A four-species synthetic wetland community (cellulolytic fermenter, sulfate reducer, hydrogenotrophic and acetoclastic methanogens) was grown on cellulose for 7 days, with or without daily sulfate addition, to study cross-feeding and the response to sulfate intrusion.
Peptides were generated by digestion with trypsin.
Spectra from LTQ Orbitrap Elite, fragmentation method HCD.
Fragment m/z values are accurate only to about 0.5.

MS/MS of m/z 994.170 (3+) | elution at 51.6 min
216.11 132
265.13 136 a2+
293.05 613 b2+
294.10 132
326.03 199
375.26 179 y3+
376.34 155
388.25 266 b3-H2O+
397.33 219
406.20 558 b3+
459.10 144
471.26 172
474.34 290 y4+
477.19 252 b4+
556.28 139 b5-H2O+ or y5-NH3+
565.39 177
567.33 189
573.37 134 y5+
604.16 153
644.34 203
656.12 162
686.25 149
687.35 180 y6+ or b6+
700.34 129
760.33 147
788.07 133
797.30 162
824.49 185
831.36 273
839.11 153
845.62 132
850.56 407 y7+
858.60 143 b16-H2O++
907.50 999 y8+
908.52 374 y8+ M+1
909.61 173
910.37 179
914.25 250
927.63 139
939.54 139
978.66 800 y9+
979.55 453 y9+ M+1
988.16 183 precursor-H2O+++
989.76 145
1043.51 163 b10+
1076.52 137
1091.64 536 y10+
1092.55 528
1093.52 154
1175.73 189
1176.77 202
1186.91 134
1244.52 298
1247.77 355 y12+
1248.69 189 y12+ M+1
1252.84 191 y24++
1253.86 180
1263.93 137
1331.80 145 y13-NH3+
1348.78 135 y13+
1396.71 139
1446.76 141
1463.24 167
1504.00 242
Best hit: EYIAPIDAGIQEAM[Oxidation]NTGVLAGYNVVDIK
Certainty: firm
Observed mass: 2979.488 Da